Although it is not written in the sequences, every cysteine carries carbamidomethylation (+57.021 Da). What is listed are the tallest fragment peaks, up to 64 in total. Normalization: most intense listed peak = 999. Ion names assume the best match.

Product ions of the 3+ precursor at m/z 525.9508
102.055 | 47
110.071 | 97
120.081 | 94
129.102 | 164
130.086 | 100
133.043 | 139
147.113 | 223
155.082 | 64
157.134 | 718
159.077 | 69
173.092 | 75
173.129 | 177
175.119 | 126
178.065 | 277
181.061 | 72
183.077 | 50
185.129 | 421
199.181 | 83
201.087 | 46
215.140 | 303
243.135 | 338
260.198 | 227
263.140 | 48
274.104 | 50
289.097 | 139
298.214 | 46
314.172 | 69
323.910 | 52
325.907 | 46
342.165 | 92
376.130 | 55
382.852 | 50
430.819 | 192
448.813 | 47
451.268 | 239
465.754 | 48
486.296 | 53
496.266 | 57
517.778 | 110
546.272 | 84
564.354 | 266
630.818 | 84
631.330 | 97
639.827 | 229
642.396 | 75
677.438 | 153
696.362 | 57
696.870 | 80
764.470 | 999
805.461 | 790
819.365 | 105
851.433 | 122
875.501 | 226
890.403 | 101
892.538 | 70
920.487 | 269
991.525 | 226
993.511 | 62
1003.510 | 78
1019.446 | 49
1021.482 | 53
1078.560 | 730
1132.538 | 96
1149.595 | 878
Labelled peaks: 175.119 y1, 991.525 y8, 496.266 y8(2+), 1149.595 y10, 639.827 y11(2+), 696.362 y12(2+), 185.129 b2, 298.214 b3, 630.818 y11-H2O(2+), 157.134 a2, 314.172 int AIE, 102.055 imm E, 696.870 y12(2+) isotope
ID: LAIEGTIIM[+15.9949]SENLR (prob. 90%)
Modifications: oxidation on M9
Elemental formula: C67H118N18O23S
Monoisotopic mass: 1574.8338 Da
Bonds covered: 5 of 13
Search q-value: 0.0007
From protein: Dynein axonemal heavy chain 8 (DNAH8, Q96JB1)
Location: 4281-4294
Organism: Homo sapiens
Neutral mass: 1574.831 Da

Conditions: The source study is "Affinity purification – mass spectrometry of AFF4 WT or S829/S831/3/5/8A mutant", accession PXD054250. organism=Homo sapiens. Experimental condition: strain: HEK293T; material: cells; treatment: insulin; dose: 100 nM; time: 30 min; extract: anti-FLAG immunoprecipitation. The peptides result from digestion with trypsin. Instrument = Orbitrap Fusion Lumos. These are deconvoluted peaks, so an ion of higher charge, the precursor included, can appear at its 1+ m/z.